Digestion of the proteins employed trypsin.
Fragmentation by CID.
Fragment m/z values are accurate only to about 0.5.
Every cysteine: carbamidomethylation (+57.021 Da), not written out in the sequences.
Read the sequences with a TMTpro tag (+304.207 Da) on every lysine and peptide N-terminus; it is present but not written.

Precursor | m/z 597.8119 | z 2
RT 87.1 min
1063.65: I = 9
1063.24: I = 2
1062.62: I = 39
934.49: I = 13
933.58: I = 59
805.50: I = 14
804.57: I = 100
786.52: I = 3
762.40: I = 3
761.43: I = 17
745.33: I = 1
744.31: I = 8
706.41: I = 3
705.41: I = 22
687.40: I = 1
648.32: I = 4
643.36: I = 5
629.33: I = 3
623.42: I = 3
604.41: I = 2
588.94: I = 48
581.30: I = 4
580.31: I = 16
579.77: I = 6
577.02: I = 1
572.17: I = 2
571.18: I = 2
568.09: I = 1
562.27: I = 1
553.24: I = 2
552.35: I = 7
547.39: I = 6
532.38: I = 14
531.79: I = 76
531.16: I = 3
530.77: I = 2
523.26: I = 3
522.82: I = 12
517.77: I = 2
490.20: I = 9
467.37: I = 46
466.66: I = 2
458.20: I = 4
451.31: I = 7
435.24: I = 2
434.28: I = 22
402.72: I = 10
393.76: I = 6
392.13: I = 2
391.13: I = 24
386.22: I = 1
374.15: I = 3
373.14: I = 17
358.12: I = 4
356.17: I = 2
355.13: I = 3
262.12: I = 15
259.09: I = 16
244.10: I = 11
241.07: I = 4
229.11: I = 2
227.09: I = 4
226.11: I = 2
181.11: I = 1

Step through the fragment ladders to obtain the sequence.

The precursor has m/z 597.8119 and charge 2+, which gives a neutral mass of 1193.609 Da.

y fragments, read from the C-terminus, starting with one water and one proton (19.018):
y2 262.12: +243.10 = a gap, perhaps D + Q, or E + N, or G + W, or R + S
y3 391.13: +129.01 = E
y4 490.20: +99.07 = V
y6 648.32: +158.12 = a gap, perhaps A + S, or G + T
y7 761.43: +113.11 = L/I
Last y ion to whole peptide (MH+): 433.19 = E with the terminal +304.21

The b ladder begins at 1.007 (a proton) and is read from the N-terminus:
b1 434.28: +433.27 = E with the terminal +304.21
b2 547.39: +113.11 = L/I
b3 604.41: +57.02 = G
b4 705.41: +101.00 = T
b5 804.57: +99.16 = V
b6 933.58: +129.01 = E
b7 1062.62: +129.04 = E
The last b ion falls 113.99 short of MH+ minus water, which corresponds to N

Sequence matched: ELGTVEEN (theoretical mass 1193.610 Da). These steps cannot tell L from I.

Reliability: firm, 99%
Peaks accounted for: 262.12: y2 +EN, 391.13: y3 +E, 490.20: y4 +V, 648.32: y6 +GT, 761.43: y7 +L, 434.28: b1 +E, 547.39: b2 +L, 604.41: b3 +G, 705.41: b4 +T, 804.57: b5 +V, 933.58: b6 +E, 1062.62: b7 +E, 244.10: y2-H2O, 373.14: y3-H2O, 744.31: y7-NH3, 687.40: b4-H2O, 786.52: b5-H2O, 588.94: prec-H2O^2, 392.13: y3 13C, 435.24: b1 13C, 706.41: b4 13C, 745.33: y7-NH3 13C, 762.40: y7 13C, 805.50: b5 13C, 934.49: b6 13C